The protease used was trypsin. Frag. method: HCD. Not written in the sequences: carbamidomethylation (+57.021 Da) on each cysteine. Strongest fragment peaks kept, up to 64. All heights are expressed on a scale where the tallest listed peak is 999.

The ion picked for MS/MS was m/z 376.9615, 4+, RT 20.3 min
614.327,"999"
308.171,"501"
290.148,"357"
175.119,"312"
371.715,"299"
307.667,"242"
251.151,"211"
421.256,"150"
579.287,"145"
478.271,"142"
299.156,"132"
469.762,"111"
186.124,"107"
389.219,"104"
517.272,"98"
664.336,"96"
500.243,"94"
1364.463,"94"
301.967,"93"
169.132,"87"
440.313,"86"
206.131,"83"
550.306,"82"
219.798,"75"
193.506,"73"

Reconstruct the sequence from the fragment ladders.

A precursor at m/z 376.9615 with charge 4+ means a neutral mass of 1503.817 Da.

Reading from the C-terminal end, the y series starts at water plus a proton (19.018):
y1 175.119: +156.101 = R
y2 290.148: +115.029 = D
y3 389.219: +99.071 = V
y4 517.272: +128.053 = Q
y5 614.327: +97.055 = P
Spacing between the final y ion and MH+: 890.50 = an unresolved gap

b ions read from the N-terminal end; the starting point is a proton (1.007):
b? 308.171: +307.164 = an unresolved gap
b? 421.256: +113.085 = L/I
b? 550.306: +129.050 = E
b? 664.336: +114.030 = N

From b 664.336, y 614.327 and the neutral mass: 227.17 = a gap that may be K + V (this step gives no order)

From these steps alone: [307.164]LEN[227.17]PQVDR. Leu and Ile weigh the same, so both are written L.

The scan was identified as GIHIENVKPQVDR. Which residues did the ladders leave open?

GIH weighs 307.164, for the gap of 307.164.
VK weighs 227.163, for the gap of 227.17.
Peptide mass: 1503.816 Da (calculated).

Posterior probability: 0.99
Labelled peaks: 175.119 y1, 251.151 internal IH, 290.148 y2, 299.156 y5-NH3²⁺, 307.667 y5²⁺, 308.171 b3, 371.715 y6²⁺, 389.219 y3, 421.256 b4, 469.762 y8-NH3²⁺, 478.271 y8²⁺, 500.243 y4-NH3, 517.272 y4, 550.306 b5, 614.327 y5, 664.336 b6